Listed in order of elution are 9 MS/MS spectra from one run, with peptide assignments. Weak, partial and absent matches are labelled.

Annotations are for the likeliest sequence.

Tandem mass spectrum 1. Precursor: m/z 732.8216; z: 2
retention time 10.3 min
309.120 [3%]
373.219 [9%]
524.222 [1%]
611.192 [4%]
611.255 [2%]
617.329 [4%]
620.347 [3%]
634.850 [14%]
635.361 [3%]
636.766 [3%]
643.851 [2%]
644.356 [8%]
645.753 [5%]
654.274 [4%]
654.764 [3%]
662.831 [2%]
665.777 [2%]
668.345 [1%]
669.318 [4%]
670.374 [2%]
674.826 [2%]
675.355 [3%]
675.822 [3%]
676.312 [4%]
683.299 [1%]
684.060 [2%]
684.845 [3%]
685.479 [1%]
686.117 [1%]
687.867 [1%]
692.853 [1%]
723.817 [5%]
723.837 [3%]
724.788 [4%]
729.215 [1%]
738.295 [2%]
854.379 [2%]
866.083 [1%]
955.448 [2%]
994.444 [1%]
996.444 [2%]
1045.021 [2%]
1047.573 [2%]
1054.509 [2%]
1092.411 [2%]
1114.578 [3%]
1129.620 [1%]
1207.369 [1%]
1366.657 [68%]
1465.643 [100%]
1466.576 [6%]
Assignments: 373.219 is y3 +PTR, 1054.509 is y9, 654.764 is y11(2+) +S(+79.97)S, 524.222 is b4, 611.255 is b5 +S, 854.379 is b7 +SR, 1092.411 is b9 +GT(+79.97), 645.753 is b11(2+) +PT, 994.444 is b9-H3PO4, 636.766 is b11-H2O(2+), 723.817 is precursor-H2O(2+)
Call: RS(+79.97)SLSSRGT(+79.97)PTR [40%]; or RSS(+79.97)LSSRGT(+79.97)PTR [25%]; or RS(+79.97)SLSS(+79.97)RGTPTR [15%]; or RSS(+79.97)LSS(+79.97)RGTPTR [5%]; or something else [15%]
Positional isomers that this scan does not fully resolve.
From protein: Nuclear pore complex protein Nup133 (NUP133, Q8WUM0) | Species: Homo sapiens

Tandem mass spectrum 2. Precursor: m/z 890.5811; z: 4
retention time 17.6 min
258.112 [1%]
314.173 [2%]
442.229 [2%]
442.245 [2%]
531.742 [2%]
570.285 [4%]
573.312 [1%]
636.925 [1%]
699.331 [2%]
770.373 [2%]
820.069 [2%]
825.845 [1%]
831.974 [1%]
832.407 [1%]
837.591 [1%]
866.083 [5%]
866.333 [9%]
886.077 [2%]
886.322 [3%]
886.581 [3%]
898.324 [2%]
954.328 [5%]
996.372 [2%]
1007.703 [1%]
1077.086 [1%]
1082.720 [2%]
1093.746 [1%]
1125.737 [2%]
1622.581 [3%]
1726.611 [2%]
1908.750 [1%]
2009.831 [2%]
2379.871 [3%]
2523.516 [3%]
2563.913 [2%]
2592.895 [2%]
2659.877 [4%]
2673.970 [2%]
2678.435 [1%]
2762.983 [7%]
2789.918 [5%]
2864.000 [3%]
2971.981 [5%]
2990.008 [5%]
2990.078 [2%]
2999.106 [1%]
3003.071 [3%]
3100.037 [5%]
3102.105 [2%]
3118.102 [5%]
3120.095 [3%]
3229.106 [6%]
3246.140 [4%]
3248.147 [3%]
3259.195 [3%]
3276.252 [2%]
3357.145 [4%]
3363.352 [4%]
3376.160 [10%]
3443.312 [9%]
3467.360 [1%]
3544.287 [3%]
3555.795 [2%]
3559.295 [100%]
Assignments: 832.407 is y7, 531.742 is y9(2+) +DD, 825.845 is y14(2+), 1908.750 is y16 +EE, 636.925 is y16(3+), 2009.831 is y17 +T, 831.974 is y21(3+), 2789.918 is y23 +ES(+79.97), 954.328 is y24(3+) +A, 2990.008 is y25 +E, 3118.102 is y26 +Q, 3246.140 is y27 +Q, 1082.720 is y27(3+), 1125.737 is y28(3+) +E, 314.173 is b3 +ALE, 442.229 is b4 +Q, 570.285 is b5 +Q, 699.331 is b6 +E, 770.373 is b7 +A, 2762.983 is y24-H3PO4, 2971.981 is y25-H2O, 3100.037 is y26-H2O, 3229.106 is y27-NH3, 3357.145 is y28-H2O, 3003.071 is b26-H3PO4, 3102.105 is b27-H3PO4, 866.083 is precursor-H3PO4(4+), 886.077 is precursor-H2O(4+), 886.322 is precursor-NH3(4+), 3559.295 is precursor, 866.333 is precursor-H3PO4(4+) 13C, 886.581 is precursor-NH3(4+) 13C
Call: ALEQQEAES(+79.97)DSS(+79.97)DTEEKDDDDDDEEDVGKR [25%]; or ALEQQEAES(+79.97)DS(+79.97)SDTEEKDDDDDDEEDVGKR [25%]; or ALEQQEAESDS(+79.97)S(+79.97)DTEEKDDDDDDEEDVGKR [20%]; or ALEQQEAES(+79.97)DSSDT(+79.97)EEKDDDDDDEEDVGKR [10%]; or something else [20%]
Positional isomers that this scan does not fully resolve.

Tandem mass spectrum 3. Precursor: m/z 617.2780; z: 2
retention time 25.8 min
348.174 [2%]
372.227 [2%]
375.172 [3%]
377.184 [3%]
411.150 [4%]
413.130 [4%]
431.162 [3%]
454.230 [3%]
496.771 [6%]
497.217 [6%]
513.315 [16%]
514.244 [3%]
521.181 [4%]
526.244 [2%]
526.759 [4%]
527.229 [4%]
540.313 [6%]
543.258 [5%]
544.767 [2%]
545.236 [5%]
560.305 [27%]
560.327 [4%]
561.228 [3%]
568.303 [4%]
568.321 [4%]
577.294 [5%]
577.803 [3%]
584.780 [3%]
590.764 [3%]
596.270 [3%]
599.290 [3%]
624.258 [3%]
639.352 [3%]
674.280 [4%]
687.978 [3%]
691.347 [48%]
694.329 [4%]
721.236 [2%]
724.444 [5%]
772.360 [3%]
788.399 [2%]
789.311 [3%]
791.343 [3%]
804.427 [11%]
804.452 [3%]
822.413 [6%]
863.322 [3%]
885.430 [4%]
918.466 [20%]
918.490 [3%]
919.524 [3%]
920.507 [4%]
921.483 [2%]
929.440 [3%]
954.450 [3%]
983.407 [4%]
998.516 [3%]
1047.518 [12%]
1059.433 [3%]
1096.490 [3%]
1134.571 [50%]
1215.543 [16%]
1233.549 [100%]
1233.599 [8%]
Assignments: 513.315 is y4, 983.407 is y8, 1096.490 is y9 +L, 497.217 is b4, 721.236 is b6 +GS(+79.97), 1059.433 is b9 +PQL, 639.352 is y6-H3PO4, 885.430 is y8-H3PO4, 998.516 is y9-H3PO4, 1233.549 is precursor
Call: HLDMGS(+79.97)PQLR [90%]
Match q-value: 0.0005 | From protein: Centrosomal protein of 68 kDa (CEP68, Q76N32) | Species: Homo sapiens

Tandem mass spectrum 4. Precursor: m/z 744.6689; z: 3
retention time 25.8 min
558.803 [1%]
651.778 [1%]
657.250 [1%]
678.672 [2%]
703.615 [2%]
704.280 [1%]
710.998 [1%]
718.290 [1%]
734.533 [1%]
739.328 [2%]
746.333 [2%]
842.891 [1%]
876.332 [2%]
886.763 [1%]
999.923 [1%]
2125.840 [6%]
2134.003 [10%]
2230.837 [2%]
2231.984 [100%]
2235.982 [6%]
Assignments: 651.778 is y11(2+), 999.923 is b17(2+), 2231.984 is precursor
Call: MAEELKPMDTDKES(+79.97)IAESK [35%]; or MAEELKPMDT(+79.97)DKESIAESK [15%]; or MAEELKPMDTDKESIAES(+79.97)K [10%]; or something else [40%]
Positional isomers that this scan does not fully resolve.

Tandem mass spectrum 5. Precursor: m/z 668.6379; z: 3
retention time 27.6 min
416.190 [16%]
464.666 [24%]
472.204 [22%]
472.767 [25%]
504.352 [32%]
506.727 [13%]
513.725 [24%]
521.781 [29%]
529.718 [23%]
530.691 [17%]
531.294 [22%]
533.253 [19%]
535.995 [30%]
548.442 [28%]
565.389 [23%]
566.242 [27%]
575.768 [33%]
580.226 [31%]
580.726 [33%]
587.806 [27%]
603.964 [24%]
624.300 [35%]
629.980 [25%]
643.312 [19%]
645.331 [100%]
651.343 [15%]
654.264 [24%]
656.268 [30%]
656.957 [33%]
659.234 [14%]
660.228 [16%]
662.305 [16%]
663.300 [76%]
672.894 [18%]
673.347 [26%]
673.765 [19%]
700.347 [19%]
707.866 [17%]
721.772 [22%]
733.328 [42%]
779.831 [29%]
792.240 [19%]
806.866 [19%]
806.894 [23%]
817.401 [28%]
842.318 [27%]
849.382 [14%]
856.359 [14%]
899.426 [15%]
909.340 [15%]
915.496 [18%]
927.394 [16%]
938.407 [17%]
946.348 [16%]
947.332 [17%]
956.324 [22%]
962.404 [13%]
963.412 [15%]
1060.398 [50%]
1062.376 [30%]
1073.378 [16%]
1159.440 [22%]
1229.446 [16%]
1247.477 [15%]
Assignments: 659.234 is y5, 946.348 is y8 +DAT, 1060.398 is y9 +N, 530.691 is y9(2+), 1159.440 is y10 +V, 580.226 is y10(2+), 938.407 is y17(2+), 531.294 is b5, 645.331 is b6 +N, 472.767 is b9(2+) +ISV, 673.347 is b13(2+), 662.305 is y6-H3PO4, 733.328 is y7-H3PO4, 464.666 is y8-H2O(2+), 962.404 is y9-H3PO4, 1229.446 is y11-NH3, 856.359 is b16-NH3(2+), 580.726 is y10(2+) 13C, 963.412 is y9-H3PO4 13C
Call: KFPASNISVNDATS(+79.97)SEEK [55%]; or KFPASNISVNDATSS(+79.97)EEK [35%]; or KFPASNISVNDAT(+79.97)SSEEK [5%]
Positional isomers that this scan does not fully resolve.
From protein: DNA excision repair protein ERCC-6 (ERCC6, Q03468) | Species: Homo sapiens

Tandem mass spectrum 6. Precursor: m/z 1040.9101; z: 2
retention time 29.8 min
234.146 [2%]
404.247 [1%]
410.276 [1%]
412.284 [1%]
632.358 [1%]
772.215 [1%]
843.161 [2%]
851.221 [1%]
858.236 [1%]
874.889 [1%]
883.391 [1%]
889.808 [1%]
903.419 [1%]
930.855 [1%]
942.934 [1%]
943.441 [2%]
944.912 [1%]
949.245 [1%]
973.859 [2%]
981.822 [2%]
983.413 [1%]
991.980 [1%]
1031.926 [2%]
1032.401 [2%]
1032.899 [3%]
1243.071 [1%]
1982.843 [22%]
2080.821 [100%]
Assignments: 234.146 is y2 +SK, 404.247 is y4 +AV, 632.358 is y6 +EV, 858.236 is b8, 883.391 is y17-H3PO4(2+), 1032.401 is precursor-NH3(2+), 2080.821 is precursor, 1032.899 is precursor-NH3(2+) 13C
Call: C(+57.02)GS(+79.97)PSDSSTTEEMEVAVSK [40%]; or C(+57.02)GSPSDS(+79.97)STTEEMEVAVSK [15%]; or C(+57.02)GSPSDSS(+79.97)TTEEMEVAVSK [15%]; or C(+57.02)GSPS(+79.97)DSSTTEEMEVAVSK [15%]; or something else [15%]
Positional isomers that this scan does not fully resolve.
From protein: RAC-beta serine/threonine-protein kinase (AKT2, P31751) | Species: Homo sapiens

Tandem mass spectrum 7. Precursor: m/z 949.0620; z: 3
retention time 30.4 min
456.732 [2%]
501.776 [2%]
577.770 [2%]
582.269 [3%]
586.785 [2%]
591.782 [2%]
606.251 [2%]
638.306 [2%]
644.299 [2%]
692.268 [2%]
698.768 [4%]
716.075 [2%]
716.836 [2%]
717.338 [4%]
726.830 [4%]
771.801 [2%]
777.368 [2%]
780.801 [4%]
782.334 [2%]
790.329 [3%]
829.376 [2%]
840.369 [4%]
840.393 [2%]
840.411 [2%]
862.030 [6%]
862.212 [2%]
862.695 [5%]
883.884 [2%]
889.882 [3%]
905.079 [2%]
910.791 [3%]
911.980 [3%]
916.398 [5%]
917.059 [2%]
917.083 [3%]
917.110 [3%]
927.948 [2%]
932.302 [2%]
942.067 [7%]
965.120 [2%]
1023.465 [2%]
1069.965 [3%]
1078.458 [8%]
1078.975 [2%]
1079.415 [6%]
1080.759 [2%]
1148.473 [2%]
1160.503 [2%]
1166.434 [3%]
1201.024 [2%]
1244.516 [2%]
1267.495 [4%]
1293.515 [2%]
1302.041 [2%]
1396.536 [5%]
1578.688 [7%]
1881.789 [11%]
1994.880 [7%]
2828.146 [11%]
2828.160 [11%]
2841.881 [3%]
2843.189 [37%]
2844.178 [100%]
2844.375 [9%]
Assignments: 1079.415 is y8, 1166.434 is y9 +S, 1267.495 is y10 +T, 1396.536 is y11 +E, 698.768 is y11(2+), 1578.688 is b13, 840.369 is b14(2+) +T, 883.884 is b15(2+) +S, 1881.789 is b16 +D, 1994.880 is b17 +L, 916.398 is precursor-H3PO4(3+)
Call: ITRTPQASTY(+79.97)SYETSDLC(+57.02)Y(+79.97)TAEK [45%]; or ITRT(+79.97)PQASTYSYETSDLC(+57.02)Y(+79.97)TAEK [20%]; or ITRTPQASTYSY(+79.97)ETSDLC(+57.02)Y(+79.97)TAEK [5%]; or ITRTPQASTY(+79.97)SYETSDLC(+57.02)YT(+79.97)AEK [5%]; or something else [25%]
Positional isomers that this scan does not fully resolve.

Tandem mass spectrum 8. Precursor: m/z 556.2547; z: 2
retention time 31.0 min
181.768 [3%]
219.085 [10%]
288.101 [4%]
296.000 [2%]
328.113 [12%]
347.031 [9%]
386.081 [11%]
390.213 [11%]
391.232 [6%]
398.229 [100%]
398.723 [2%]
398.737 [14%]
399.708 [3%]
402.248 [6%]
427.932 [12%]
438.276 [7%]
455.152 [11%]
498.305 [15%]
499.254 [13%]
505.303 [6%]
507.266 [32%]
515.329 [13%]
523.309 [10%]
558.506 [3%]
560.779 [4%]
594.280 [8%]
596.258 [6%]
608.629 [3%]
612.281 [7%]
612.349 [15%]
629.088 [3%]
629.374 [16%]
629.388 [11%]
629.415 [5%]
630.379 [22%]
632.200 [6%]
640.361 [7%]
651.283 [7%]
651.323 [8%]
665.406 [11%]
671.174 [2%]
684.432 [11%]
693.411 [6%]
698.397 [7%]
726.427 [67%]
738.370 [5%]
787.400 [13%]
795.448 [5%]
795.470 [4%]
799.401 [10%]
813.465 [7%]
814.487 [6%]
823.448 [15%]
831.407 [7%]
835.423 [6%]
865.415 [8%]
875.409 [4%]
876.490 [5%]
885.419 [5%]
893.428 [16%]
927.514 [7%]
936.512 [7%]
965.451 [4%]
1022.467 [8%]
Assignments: 402.248 is y3 +LNR, 515.329 is y4 +L, 629.374 is y5 +N, 726.427 is y6 +P, 893.428 is y7 +S(+79.97), 386.081 is b3 +SMS(+79.97), 498.305 is y4-NH3, 612.349 is y5-NH3, 795.448 is y7-H3PO4, 875.409 is y7-H2O, 398.229 is y7-H3PO4(2+), 288.101 is b3-H3PO4, 612.281 is b6-H3PO4, 507.266 is precursor-H3PO4(2+), 438.276 is internal PNLL
Call: SMS(+79.97)PNLLNR [99%]
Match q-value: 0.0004 | From protein: Meiosis regulator and mRNA stability factor 1 (MARF1, Q9Y4F3) | Species: Homo sapiens

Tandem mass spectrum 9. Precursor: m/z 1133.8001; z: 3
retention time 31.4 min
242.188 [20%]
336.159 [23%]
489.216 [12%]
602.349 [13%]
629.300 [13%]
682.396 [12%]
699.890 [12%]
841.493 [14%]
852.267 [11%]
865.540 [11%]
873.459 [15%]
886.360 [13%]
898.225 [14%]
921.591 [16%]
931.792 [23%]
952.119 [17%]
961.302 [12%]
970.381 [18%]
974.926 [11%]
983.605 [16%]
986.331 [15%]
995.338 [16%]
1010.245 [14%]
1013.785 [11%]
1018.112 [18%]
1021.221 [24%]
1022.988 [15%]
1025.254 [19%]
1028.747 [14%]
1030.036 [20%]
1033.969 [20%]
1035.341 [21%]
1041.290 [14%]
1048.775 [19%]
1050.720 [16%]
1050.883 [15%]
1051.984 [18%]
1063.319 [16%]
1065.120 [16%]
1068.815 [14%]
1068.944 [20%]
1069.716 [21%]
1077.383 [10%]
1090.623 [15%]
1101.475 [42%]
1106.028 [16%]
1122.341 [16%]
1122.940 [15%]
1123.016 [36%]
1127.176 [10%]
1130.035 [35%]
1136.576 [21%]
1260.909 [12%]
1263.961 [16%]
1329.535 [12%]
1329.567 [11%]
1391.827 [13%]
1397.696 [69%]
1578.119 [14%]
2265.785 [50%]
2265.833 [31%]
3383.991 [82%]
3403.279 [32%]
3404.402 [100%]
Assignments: 602.349 is y5, 873.459 is y8 +GVD, 1397.696 is y14, 1263.961 is b24(2+)
Call: LQEEQDGGS(+79.97)S(+79.97)DEDRAGPAPPGASDGVDIQDVK [55%]; or something else [45%]

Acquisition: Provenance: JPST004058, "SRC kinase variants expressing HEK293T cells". organism=Homo sapiens. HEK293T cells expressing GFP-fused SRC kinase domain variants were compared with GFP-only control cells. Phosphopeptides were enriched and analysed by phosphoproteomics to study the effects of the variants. Peptides were generated by digestion with trypsin.